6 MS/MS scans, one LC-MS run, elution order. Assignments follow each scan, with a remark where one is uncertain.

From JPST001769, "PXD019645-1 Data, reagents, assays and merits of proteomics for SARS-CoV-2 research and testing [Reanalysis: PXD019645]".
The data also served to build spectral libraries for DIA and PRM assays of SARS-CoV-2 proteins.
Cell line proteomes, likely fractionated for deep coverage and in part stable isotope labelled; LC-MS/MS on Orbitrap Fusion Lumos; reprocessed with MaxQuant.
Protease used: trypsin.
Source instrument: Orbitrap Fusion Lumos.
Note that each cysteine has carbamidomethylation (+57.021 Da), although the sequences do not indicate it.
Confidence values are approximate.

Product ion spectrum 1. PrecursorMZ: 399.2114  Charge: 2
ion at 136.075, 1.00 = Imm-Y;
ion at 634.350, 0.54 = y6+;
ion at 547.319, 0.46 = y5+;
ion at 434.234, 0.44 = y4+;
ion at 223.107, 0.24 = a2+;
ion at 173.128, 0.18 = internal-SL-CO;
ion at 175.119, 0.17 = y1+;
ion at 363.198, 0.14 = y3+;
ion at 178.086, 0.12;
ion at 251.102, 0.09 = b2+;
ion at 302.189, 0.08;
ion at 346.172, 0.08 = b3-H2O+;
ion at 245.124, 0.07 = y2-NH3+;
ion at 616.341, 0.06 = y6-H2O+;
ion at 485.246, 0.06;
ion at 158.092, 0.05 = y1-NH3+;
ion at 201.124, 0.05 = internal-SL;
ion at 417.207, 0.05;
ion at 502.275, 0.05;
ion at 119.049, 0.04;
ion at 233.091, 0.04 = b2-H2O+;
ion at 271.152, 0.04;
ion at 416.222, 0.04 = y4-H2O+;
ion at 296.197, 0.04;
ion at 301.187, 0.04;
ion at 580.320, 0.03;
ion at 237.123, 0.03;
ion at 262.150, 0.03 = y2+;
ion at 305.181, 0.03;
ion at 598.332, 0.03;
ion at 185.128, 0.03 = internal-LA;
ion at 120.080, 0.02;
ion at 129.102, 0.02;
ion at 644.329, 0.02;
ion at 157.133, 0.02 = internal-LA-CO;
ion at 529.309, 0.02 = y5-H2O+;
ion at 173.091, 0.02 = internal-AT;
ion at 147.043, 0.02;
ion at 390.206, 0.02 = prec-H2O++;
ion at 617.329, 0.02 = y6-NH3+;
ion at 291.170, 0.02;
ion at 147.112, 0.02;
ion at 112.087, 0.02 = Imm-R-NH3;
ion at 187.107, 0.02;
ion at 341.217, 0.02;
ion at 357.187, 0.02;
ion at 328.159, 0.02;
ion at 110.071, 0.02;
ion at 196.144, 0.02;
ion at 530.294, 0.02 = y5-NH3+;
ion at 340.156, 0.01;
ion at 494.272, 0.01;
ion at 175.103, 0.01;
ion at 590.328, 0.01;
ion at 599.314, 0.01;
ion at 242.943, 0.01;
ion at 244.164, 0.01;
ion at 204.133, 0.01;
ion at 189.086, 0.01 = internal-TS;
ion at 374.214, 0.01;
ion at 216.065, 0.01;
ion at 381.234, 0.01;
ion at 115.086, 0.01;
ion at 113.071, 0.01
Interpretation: YSLATSR
Match probability: 98%
PTMs: none
Neutral mass: 796.408 Da

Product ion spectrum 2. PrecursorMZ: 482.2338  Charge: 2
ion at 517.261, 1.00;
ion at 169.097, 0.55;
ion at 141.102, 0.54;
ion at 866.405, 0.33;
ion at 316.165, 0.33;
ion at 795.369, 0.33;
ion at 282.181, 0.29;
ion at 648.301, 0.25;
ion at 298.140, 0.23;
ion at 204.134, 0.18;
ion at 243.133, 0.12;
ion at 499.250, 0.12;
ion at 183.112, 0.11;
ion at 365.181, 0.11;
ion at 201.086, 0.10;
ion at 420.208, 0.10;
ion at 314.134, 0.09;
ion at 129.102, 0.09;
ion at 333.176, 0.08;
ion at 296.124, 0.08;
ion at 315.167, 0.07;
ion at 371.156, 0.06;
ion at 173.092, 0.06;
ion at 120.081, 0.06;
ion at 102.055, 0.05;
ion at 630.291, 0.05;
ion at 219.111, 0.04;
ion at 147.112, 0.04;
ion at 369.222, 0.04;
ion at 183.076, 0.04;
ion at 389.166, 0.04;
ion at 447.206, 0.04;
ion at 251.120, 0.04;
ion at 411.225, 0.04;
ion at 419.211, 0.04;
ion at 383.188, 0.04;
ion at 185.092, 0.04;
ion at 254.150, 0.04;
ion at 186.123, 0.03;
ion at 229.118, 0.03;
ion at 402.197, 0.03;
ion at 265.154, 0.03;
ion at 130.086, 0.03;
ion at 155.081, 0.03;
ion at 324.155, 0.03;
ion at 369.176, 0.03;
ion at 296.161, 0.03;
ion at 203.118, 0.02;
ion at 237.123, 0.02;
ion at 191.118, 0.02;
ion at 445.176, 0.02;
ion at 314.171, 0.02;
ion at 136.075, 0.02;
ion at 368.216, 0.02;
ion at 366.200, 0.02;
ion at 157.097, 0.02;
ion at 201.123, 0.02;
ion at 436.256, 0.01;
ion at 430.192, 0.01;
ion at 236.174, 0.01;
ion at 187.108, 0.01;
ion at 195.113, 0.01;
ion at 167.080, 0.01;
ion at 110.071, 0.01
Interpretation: no confident match
Neutral mass: 962.453 Da

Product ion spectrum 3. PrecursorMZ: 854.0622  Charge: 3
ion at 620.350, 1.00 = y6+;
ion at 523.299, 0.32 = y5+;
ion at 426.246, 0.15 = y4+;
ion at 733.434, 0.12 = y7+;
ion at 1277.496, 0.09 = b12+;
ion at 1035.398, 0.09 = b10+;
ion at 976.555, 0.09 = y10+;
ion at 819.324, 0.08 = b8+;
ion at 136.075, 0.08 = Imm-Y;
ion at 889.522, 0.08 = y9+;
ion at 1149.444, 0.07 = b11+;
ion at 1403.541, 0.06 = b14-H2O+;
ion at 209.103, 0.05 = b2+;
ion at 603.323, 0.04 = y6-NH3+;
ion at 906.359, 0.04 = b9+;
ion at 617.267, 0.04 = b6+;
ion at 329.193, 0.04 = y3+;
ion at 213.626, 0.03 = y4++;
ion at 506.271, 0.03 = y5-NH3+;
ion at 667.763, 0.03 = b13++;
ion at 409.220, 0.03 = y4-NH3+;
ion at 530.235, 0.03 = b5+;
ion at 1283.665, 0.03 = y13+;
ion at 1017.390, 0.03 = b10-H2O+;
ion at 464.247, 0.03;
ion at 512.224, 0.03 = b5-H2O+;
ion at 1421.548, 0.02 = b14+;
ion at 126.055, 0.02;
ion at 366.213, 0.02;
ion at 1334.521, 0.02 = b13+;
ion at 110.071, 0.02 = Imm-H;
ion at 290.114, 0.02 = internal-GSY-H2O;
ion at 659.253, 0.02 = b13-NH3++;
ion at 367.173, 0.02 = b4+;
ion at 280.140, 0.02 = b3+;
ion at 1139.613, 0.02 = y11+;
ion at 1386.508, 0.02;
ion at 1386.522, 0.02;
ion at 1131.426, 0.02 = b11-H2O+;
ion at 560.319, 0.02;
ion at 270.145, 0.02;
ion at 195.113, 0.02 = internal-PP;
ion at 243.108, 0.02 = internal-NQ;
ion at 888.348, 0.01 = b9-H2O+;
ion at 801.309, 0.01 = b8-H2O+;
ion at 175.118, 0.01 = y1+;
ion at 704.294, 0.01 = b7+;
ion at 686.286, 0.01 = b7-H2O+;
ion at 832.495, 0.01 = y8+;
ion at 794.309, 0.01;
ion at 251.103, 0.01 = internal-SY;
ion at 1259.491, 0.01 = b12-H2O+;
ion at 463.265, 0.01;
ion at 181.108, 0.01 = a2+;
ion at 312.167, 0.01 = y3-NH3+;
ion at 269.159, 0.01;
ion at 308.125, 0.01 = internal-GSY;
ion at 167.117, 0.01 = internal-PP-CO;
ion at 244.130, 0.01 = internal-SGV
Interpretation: HAASYSSDSENQGSYSGVIPPPPGR
Match probability: 99%
PTMs: none
Neutral mass: 2559.165 Da

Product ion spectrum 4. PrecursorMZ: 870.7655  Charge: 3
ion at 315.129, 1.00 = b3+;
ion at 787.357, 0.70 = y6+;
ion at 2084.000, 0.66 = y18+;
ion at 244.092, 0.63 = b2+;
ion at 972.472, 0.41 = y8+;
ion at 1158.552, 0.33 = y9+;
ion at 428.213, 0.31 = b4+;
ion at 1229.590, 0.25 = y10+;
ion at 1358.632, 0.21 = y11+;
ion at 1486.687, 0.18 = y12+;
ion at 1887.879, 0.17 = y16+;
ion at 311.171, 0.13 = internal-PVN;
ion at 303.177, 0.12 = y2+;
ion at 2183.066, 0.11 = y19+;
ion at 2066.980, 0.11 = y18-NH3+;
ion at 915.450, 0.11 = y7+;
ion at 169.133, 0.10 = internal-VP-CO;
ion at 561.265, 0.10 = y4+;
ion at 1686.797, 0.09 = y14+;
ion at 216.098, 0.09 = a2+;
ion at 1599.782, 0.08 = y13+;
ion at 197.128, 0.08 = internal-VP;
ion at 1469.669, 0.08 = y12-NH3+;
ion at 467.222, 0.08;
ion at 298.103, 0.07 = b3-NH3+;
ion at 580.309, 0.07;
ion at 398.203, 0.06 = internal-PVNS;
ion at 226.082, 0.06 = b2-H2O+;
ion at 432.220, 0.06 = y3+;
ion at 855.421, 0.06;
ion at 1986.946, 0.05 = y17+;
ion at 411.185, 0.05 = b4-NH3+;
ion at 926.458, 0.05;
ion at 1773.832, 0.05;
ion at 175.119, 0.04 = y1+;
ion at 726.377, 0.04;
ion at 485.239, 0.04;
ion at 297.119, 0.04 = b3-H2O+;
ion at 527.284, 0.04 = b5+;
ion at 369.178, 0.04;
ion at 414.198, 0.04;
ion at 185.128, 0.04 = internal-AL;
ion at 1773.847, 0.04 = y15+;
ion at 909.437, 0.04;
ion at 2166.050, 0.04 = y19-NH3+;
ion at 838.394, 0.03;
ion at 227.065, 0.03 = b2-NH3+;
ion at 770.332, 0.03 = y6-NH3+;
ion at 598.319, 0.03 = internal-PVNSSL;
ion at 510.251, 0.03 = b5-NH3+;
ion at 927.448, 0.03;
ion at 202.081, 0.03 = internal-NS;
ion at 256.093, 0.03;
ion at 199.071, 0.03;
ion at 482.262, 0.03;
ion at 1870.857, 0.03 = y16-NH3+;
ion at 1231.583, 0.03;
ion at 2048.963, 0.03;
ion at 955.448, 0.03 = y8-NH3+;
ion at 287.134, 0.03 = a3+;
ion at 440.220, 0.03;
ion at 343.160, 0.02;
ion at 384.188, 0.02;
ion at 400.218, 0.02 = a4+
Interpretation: NEALVPVNSSLQEAWGKPEEEQR
Match probability: 99%
PTMs: none
Neutral mass: 2609.275 Da

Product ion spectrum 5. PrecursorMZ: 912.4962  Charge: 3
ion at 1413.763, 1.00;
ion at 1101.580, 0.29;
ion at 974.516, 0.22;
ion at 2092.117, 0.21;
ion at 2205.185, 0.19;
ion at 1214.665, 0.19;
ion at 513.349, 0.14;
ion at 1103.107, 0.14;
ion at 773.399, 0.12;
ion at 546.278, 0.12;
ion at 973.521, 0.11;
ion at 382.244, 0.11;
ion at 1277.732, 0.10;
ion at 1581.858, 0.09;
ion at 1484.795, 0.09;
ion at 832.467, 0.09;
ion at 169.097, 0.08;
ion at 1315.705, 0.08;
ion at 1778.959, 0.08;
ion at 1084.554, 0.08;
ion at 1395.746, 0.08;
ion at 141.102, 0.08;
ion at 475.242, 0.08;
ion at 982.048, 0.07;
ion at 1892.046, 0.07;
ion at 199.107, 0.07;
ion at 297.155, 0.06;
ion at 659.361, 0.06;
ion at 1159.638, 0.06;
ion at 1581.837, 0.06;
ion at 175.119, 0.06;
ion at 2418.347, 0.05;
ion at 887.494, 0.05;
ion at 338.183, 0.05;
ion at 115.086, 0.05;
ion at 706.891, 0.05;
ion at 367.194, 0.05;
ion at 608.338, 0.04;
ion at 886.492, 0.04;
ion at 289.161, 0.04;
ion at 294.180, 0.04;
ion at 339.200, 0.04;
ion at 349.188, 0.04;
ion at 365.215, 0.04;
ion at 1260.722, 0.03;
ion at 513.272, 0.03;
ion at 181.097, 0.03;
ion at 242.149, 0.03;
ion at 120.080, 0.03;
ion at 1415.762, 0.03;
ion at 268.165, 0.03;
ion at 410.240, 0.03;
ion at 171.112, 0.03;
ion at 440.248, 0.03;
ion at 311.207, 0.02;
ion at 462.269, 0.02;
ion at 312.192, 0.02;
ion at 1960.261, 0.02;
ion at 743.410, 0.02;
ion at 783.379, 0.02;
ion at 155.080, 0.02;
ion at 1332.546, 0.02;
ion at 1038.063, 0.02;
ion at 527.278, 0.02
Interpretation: no peptide assigned
Neutral mass: 2734.467 Da
Some peaks fit a peptide that may have been co-isolated: AGLPAPTIQSLNLAWNR [z=2] - y1+ 175.119, b3+ 242.149, y2+ 289.161, b5+ 410.240, y3+ 475.242, y4+ 546.278, b7+ 608.338, y5+ 659.361, y7+ 886.492, y8+ 973.521, y9+ 1101.580, y10+ 1214.665, y11+ 1315.705

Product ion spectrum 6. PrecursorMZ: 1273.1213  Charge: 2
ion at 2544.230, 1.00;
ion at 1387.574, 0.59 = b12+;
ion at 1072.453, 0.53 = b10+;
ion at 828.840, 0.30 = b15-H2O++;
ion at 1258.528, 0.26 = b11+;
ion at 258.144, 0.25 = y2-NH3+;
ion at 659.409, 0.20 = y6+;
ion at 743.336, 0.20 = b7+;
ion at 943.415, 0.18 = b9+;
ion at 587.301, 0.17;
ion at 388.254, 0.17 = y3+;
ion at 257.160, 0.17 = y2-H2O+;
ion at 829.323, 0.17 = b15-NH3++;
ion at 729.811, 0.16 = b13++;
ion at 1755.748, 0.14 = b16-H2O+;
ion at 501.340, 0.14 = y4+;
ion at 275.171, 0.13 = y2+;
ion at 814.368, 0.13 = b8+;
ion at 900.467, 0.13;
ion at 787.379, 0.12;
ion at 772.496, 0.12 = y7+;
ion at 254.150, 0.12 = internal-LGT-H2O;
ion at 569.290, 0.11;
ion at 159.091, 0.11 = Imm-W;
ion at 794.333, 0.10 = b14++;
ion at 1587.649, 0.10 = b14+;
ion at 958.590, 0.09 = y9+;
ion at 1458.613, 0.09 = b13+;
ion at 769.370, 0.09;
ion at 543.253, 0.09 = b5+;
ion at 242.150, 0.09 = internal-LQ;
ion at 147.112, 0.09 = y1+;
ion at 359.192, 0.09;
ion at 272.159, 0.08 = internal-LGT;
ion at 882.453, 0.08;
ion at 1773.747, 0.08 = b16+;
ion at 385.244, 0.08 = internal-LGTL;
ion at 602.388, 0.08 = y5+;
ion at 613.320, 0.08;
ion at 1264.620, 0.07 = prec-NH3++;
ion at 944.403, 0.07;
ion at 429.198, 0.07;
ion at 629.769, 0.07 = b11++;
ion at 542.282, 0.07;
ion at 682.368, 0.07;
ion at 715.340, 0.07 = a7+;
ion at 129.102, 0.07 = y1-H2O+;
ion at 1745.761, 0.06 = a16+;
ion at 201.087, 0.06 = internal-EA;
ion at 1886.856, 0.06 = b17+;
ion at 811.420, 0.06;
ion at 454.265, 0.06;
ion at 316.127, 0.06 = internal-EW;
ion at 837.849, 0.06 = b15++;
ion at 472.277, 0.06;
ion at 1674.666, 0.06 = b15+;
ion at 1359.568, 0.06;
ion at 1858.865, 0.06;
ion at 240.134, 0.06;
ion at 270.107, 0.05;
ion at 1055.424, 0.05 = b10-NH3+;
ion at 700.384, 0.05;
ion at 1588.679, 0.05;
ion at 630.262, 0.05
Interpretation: RGEAEAEAEEWEAESVLGTLLQK
Match probability: 99%
PTMs: none
Neutral mass: 2544.228 Da